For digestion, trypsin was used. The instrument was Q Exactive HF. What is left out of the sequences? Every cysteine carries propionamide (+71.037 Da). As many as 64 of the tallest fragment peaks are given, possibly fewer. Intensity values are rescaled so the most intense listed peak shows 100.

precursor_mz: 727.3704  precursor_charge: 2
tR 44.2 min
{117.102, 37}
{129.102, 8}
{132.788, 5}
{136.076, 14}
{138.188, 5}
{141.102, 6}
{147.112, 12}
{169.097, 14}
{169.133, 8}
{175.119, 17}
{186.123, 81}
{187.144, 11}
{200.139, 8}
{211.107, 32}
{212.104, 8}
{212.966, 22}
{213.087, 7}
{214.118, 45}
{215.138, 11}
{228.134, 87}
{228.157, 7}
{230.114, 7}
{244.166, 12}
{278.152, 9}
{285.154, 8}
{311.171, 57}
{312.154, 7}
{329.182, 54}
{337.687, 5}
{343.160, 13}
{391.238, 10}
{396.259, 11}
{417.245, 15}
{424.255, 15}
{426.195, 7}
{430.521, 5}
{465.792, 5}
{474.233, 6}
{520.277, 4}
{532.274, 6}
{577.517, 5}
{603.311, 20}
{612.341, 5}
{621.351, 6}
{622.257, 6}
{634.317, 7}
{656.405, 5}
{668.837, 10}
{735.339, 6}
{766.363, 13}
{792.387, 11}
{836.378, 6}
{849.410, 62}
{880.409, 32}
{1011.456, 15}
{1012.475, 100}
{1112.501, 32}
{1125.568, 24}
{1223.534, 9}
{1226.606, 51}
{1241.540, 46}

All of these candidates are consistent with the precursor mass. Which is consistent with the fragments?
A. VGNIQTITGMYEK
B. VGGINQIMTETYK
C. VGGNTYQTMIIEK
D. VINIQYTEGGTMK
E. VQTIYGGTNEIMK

Choose E, VQTIYGGTNEIMK. Per candidate, the matched b and y ions number 1 for A, 2 for B, 2 for C, 2 for D and 12 for E.

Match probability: 0.99
Fragment ions:
  129.102 y1-18
  136.076 Y immonium
  147.112 y1
  187.144 int(TI-28)
  200.139 a2
  211.107 b2-17
  212.104 int(QT-18)
  215.138 int(TI)
  228.134 b2
  230.114 int(QT)
  278.152 y2
  311.171 b3-18
  312.154 b3-17
  329.182 b3
  391.238 y3
  424.255 b4-18
  520.277 y4
  634.317 y5
  668.837 y12-18^2
  792.387 y7
  849.410 y8
  1012.475 y9
  1125.568 y10
  1226.606 y11
Probable co-eluting peptide: NVETMNYADIER, charge 2, m/z 727.83; its peaks: y1 175.119, b2 214.118, b3 343.160, y3 417.245, y4 532.274, y5 603.311, y7 880.409, y8 1011.456, y9 1112.501, y10 1241.540